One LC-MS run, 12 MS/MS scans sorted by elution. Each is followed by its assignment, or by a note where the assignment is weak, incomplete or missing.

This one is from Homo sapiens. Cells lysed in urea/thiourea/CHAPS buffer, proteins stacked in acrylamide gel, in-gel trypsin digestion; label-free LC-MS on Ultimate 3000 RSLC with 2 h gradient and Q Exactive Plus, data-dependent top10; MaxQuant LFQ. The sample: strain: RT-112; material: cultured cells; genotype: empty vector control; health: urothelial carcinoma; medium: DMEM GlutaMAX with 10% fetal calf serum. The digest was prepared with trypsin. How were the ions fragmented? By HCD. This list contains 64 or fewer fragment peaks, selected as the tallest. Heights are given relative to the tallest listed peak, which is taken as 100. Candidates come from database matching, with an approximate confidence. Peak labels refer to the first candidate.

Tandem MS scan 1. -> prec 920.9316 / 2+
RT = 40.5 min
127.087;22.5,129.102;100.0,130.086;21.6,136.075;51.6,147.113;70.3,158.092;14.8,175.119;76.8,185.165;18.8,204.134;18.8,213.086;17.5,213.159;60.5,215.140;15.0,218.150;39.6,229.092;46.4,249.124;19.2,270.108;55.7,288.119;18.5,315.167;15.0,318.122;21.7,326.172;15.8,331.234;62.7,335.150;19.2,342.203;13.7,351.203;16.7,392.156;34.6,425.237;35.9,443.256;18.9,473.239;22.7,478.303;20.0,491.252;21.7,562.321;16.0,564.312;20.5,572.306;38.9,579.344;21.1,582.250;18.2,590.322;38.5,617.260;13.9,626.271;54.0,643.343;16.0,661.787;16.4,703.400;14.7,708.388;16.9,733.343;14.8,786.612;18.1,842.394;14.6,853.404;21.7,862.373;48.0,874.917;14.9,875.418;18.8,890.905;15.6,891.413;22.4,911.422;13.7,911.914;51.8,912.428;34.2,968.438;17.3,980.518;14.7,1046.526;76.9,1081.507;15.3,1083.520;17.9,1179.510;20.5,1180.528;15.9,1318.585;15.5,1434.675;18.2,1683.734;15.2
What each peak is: 175.119 -> y1, 911.914 -> precursor-NH3 2+, 136.075 -> Imm-Y, 229.092 -> b2, 392.156 -> b3, 318.122 -> y2-NH3, 1179.510 -> y9, 335.150 -> y2, 1434.675 -> b11, 1318.585 -> y10-NH3, 158.092 -> y1-NH3, 911.422 -> precursor-H2O 2+
ID: NNYLREEEC(cam)ILAC(cam)R picked at isotope +1
How sure: probable
Lower-ranked matches: none
Elemental formula: C75H122N24O26S2 | Theoretical neutral mass: 1838.8404 Da | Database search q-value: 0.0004 | Protein match: Kunitz-type protease inhibitor 1 (SPINT1, O43278) | Species: Homo sapiens

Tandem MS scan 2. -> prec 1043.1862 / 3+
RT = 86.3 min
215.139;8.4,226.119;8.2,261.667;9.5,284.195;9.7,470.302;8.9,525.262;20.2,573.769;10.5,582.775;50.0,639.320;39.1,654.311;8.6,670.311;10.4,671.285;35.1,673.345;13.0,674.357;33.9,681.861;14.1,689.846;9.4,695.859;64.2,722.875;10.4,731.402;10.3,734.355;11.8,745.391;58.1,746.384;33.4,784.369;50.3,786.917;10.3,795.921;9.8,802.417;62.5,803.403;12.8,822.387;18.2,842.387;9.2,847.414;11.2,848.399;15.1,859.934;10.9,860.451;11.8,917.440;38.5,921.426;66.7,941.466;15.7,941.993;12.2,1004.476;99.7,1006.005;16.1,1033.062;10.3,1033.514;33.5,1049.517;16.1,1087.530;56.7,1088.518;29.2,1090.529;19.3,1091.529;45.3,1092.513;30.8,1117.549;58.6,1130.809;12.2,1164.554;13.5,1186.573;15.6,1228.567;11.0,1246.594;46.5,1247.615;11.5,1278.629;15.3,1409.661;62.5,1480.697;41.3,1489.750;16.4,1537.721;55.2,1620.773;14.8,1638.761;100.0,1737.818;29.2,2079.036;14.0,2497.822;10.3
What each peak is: 1638.761 -> y17, 1004.476 -> y11, 921.426 -> b7, 695.859 -> b11 2+, 802.417 -> y9, 1409.661 -> y14, 1117.549 -> y12, 745.391 -> b12 2+, 1537.721 -> y16, 784.369 -> b6, 582.775 -> b9 2+, 1246.594 -> y13, 1480.697 -> y15, 639.320 -> b10 2+, 917.440 -> y10, 671.285 -> b5, 674.357 -> y8, 1737.818 -> y18, 525.262 -> b8 2+, 1006.005 -> b17 2+, 1049.517 -> b8, 941.466 -> b16 2+, 1620.773 -> y17-H2O, 2079.036 -> y21, 1164.554 -> b9, 1228.567 -> y13-H2O, 859.934 -> b15 2+, 573.769 -> b9-H2O 2+, 786.917 -> b13-H2O 2+, 795.921 -> b13 2+
ID: C(pyrocam)LREEIHKDLLVTGAYEISDQSGGAGGLR
How sure: likely
Lower-ranked matches: none

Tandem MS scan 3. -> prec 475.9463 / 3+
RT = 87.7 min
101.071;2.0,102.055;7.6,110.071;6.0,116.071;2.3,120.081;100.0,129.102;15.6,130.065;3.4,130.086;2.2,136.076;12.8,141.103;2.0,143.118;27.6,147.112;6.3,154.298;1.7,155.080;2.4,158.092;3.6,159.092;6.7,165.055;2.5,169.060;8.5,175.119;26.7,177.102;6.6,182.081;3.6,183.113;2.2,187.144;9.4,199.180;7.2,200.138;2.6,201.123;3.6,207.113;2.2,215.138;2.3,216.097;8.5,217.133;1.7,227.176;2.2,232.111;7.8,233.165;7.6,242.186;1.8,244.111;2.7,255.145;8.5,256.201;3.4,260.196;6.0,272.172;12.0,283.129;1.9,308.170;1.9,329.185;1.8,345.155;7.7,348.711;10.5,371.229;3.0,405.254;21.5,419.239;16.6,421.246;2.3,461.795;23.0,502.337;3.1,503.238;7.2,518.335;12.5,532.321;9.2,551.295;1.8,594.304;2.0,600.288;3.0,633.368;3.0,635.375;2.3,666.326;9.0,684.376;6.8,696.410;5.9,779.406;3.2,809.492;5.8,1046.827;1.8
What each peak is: 120.081 -> Imm-F, 175.119 -> y1, 461.795 -> y7 2+, 405.254 -> y6 2+, 518.335 -> y8 2+, 348.711 -> y5 2+, 187.144 -> internal TL-CO, 169.060 -> b2-H2O, 216.097 -> a3, 102.055 -> a1, 199.180 -> internal LL-CO, 110.071 -> Imm-H, 696.410 -> y5, 809.492 -> y6, 158.092 -> y1-NH3, 502.337 -> y4, 215.138 -> internal TL, 227.176 -> internal LL, 308.170 -> internal LH(cam)
ID: EGGFLLLH(cam)TLLR
How sure: probable
Lower-ranked matches: none
Elemental formula: C66H108N18O17 | Theoretical neutral mass: 1424.8140 Da | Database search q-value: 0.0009 | Protein match: Fatty acid synthase (FASN, P49327) | Species: Homo sapiens

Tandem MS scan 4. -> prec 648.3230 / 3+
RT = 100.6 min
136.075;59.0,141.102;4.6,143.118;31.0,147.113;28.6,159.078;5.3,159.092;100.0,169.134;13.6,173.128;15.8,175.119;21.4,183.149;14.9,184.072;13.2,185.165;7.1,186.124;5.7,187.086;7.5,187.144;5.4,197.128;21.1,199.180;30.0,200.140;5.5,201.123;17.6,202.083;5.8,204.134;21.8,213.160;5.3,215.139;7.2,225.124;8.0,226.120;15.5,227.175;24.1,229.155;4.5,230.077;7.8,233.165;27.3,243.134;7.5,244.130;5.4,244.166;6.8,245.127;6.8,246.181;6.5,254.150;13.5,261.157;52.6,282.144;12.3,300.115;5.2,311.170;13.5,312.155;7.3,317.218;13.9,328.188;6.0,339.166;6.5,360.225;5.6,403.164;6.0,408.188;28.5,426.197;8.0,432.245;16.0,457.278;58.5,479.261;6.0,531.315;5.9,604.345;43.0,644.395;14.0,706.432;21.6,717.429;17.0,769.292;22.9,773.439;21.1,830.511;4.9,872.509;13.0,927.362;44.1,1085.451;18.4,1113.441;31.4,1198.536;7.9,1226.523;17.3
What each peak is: 159.092 -> Imm-W, 457.278 -> y4, 261.157 -> y2, 927.362 -> b8, 604.345 -> y5, 1113.441 -> b9, 147.113 -> y1, 769.292 -> b6, 1085.451 -> a9, 1226.523 -> b10, 717.429 -> y6, 311.170 -> internal PVN, 1198.536 -> a10, 360.225 -> y3, 244.130 -> y2-NH3, 300.115 -> b2, 830.511 -> y7
ID: C(pyrocam)RPQEDTGWLLFPVNK
How sure: likely
Lower-ranked matches: none

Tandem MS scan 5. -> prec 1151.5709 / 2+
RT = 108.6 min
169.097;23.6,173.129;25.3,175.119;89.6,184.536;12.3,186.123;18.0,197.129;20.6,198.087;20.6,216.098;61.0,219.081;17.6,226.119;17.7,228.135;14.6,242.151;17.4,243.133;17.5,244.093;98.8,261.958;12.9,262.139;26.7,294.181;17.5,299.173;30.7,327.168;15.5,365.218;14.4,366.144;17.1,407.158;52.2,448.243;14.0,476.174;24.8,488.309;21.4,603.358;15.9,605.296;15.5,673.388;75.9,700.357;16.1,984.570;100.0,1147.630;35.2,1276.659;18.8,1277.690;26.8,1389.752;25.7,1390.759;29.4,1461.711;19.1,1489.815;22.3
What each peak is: 984.570 -> y9, 244.093 -> b2, 673.388 -> y6, 216.098 -> a2, 407.158 -> b3, 1147.630 -> y10, 299.173 -> internal IGQ, 1390.759 -> y12 iso1, 262.139 -> y2, 1389.752 -> y12, 476.174 -> b4-H2O, 488.309 -> y4, 1276.659 -> y11, 219.081 -> internal SM, 243.133 -> internal LE, 242.151 -> internal QL
ID: NEYSMSTVLEYPTIGQLIDK picked at isotope +1
How sure: probable
Lower-ranked matches: none
Elemental formula: C102H161N23O35S | Theoretical neutral mass: 2300.1246 Da | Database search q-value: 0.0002 | Protein match: Integrin beta-6 (ITGB6, P18564) | Species: Homo sapiens

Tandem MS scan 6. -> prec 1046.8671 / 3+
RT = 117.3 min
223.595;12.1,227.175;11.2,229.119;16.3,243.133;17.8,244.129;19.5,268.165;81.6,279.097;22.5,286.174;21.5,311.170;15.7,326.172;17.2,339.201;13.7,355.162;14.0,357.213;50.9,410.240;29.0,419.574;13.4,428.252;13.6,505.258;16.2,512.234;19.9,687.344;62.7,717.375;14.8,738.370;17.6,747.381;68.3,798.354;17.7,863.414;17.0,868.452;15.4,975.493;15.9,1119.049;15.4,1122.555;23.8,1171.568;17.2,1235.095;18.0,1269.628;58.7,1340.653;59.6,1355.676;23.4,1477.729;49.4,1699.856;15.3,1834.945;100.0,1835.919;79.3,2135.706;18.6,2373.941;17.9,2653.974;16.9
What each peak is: 1834.945 -> y15, 268.165 -> b3-H2O, 747.381 -> y6, 1340.653 -> y11, 1269.628 -> y10, 357.213 -> b4, 1477.729 -> y12, 410.240 -> b5-H2O, 1122.555 -> y9, 1355.676 -> y23 2+, 286.174 -> b3, 243.133 -> internal LE, 229.119 -> internal ID, 505.258 -> y4, 975.493 -> y8, 339.201 -> b4-H2O, 428.252 -> b5
ID: ATLAALETMDTGKPFLHAFFIDLEGC(cam)IR picked at isotope +1
How sure: probable
Lower-ranked matches: none
Elemental formula: C142H221N35O41S2 | Theoretical neutral mass: 3136.5726 Da | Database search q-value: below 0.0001 | Protein match: Retinaldehyde dehydrogenase 3 (ALDH1A3, P47895) | Species: Homo sapiens

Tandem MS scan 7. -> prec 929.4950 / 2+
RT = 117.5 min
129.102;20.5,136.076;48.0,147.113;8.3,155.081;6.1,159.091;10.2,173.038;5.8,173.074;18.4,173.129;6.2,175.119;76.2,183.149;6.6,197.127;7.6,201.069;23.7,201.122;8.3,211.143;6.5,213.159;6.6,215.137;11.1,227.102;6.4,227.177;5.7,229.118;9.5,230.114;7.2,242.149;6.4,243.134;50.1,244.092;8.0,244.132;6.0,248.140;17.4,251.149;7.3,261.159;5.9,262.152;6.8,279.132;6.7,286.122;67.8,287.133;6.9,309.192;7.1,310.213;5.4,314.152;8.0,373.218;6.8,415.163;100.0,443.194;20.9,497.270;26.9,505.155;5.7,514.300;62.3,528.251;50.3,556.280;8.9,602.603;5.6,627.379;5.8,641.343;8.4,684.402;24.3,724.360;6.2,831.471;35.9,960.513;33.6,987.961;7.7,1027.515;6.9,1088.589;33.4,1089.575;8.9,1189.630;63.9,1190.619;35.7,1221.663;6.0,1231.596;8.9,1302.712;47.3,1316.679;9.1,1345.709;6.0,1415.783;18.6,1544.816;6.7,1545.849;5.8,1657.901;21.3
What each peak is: none made
ID: not identified

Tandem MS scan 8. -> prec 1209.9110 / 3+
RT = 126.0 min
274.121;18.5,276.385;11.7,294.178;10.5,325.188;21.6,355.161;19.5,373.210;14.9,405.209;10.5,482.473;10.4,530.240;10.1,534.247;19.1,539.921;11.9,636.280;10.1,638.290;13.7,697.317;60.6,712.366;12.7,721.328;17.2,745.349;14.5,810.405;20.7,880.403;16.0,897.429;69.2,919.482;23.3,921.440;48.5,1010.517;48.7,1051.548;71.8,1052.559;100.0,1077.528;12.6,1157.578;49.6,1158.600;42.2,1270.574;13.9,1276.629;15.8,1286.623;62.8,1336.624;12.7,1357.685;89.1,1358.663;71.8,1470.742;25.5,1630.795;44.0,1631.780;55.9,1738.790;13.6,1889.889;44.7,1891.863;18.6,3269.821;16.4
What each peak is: 1357.685 -> y11, 897.429 -> y7, 1286.623 -> y10, 697.317 -> y5, 1157.578 -> y9, 1010.517 -> y8, 921.440 -> b8, 1889.889 -> y15, 1630.795 -> y13, 1470.742 -> y12, 810.405 -> y6, 355.161 -> internal PEQ, 534.247 -> y4, 274.121 -> internal IC(cam), 880.403 -> y7-NH3, 638.290 -> b11 2+, 405.209 -> y3
ID: SVSEQFKDPEQTTFIC(cam)VC(cam)IAEFLSLYETER picked at isotope +1
How sure: probable
Lower-ranked matches: none
Elemental formula: C160H244N38O54S2 | Theoretical neutral mass: 3625.6957 Da | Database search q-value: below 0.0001 | Protein match: ATPase GET3 (GET3, O43681) | Species: Homo sapiens

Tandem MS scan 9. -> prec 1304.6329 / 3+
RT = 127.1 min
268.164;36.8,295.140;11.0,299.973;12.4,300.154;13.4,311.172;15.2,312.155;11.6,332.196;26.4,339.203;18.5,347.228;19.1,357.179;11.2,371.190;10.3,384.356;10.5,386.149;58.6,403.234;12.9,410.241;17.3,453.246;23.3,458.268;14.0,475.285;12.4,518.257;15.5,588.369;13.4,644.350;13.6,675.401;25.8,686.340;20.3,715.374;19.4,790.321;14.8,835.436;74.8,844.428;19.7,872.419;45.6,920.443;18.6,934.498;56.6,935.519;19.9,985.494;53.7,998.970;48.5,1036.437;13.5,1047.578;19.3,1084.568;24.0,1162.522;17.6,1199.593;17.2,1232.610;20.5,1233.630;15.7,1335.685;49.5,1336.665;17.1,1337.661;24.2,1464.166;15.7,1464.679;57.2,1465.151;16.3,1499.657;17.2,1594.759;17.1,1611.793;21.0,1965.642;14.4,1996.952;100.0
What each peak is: 1996.952 -> y16, 835.436 -> y7, 386.149 -> internal PC(cam)Q, 934.498 -> y8, 985.494 -> b8, 1335.685 -> y11, 998.970 -> y16 2+, 872.419 -> b7, 675.401 -> y6, 1084.568 -> b9, 1611.793 -> y13, 686.340 -> b6, 1047.578 -> y9, 347.228 -> y3, 1199.593 -> b10, 1594.759 -> b14-H2O, 790.321 -> internal PC(cam)QFEQ, 458.268 -> y4-NH3, 300.154 -> internal EGL, 588.369 -> y5, 475.285 -> y4
ID: LAEKEDWIVDNEGLTSLPC(cam)QFEQC(cam)IVC(cam)SLQSLK picked at isotope +2
How sure: probable
Lower-ranked matches: none
Elemental formula: C169H269N43O57S3 | Theoretical neutral mass: 3908.8635 Da | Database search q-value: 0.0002 | Protein match: Exocyst complex component 2 (EXOC2, Q96KP1) | Species: Homo sapiens

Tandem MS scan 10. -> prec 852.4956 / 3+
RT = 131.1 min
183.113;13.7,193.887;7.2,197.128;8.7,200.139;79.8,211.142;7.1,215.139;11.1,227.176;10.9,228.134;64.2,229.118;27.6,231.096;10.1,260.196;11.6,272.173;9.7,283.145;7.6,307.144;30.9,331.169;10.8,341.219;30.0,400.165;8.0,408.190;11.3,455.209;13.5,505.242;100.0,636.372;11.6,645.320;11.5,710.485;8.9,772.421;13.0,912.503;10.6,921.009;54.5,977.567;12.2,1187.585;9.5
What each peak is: 505.242 -> y4, 200.139 -> a2, 228.134 -> b2, 307.144 -> y2, 341.219 -> b3, 408.190 -> y3, 215.139 -> internal IT, 227.176 -> internal II, 197.128 -> internal IT-H2O, 211.142 -> internal IP
ID: NIILMSLLHLGALYGITLIPTC(cam)K picked at isotope +1
How sure: possible
Lower-ranked matches: none

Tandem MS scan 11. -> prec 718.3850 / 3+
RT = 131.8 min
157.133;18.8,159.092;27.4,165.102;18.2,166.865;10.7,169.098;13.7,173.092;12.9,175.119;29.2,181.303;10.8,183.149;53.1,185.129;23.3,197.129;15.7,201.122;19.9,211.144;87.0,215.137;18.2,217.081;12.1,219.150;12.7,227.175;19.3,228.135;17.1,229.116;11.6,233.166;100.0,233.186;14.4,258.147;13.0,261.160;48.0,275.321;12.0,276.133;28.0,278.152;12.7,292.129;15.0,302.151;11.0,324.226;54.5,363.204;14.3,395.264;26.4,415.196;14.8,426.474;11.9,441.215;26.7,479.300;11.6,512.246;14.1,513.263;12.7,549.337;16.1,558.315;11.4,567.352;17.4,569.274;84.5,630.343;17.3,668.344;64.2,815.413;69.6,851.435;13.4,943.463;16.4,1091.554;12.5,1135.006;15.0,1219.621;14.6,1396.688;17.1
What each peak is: 233.166 -> a2, 569.274 -> y5, 815.413 -> y7, 668.344 -> y6, 324.226 -> internal PLL, 261.160 -> b2, 441.215 -> y3, 395.264 -> internal PLLA, 567.352 -> internal PLLATA, 228.135 -> internal VGA, 943.463 -> y8, 292.129 -> internal GAY, 512.246 -> y4, 278.152 -> y2
ID: LFPLLATAYAFQFVGAYMK picked at isotope +2
How sure: probable
Lower-ranked matches: none
Elemental formula: C107H155N21O24S | Theoretical neutral mass: 2150.1275 Da | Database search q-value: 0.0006 | Protein match: Peroxisomal acyl-coenzyme A oxidase 1 (ACOX1, Q15067) | Species: Homo sapiens

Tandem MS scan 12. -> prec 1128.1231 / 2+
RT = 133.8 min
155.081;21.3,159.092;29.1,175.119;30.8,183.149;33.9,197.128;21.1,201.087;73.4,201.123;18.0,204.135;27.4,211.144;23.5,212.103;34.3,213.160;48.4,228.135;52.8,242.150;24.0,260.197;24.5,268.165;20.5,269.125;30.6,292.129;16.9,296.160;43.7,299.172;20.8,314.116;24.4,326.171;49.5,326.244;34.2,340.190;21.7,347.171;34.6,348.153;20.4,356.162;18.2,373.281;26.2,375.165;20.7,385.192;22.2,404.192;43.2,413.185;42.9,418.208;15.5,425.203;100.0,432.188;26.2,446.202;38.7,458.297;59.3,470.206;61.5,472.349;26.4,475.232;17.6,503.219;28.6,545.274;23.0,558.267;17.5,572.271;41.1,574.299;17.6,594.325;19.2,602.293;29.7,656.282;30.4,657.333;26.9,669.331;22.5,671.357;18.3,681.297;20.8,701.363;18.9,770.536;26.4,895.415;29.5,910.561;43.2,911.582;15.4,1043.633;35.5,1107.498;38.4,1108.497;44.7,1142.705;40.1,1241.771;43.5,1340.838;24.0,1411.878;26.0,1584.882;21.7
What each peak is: 470.206 -> b5, 1241.771 -> y11, 413.185 -> b4, 1142.705 -> y10, 1043.633 -> y9, 472.349 -> y4, 373.281 -> y3, 1411.878 -> y13, 260.197 -> y2, 314.116 -> b3, 1340.838 -> y12, 385.192 -> a4, 681.297 -> b8
ID: C(pyrocam)VAVGPGGYAVVVC(cam)IGQIVLLK
How sure: likely
Lower-ranked matches: none